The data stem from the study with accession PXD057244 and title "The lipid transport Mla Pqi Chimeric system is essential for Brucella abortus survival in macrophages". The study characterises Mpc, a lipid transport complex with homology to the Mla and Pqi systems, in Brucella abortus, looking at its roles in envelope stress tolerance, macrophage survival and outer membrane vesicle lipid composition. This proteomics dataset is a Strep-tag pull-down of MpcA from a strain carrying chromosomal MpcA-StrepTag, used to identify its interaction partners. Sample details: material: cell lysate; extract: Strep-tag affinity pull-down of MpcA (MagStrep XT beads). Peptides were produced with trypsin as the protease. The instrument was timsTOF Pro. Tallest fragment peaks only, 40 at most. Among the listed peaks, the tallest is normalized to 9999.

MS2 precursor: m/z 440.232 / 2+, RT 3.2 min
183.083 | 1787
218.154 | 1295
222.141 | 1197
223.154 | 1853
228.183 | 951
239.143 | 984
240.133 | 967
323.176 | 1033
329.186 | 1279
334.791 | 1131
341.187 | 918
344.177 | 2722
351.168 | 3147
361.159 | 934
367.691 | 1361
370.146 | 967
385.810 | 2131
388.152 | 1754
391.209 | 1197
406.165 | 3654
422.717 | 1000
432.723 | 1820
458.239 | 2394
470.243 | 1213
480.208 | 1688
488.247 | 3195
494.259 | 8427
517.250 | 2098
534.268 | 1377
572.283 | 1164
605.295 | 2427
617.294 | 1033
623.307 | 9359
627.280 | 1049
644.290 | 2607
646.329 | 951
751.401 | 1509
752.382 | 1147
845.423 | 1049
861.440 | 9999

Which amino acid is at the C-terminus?
Lysine (K)

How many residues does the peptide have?
Residue count: 7.

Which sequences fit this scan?
QKEFEAK
Estimated confidence: very strong
Not ruled out: none

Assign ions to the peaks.
m/z 218.154: y2
m/z 240.133: b2-NH3
m/z 329.186: y3-H2O
m/z 367.691: y6-NH3^2+
m/z 494.259: y4
m/z 605.295: y5-H2O
m/z 623.307: y5
m/z 751.401: y6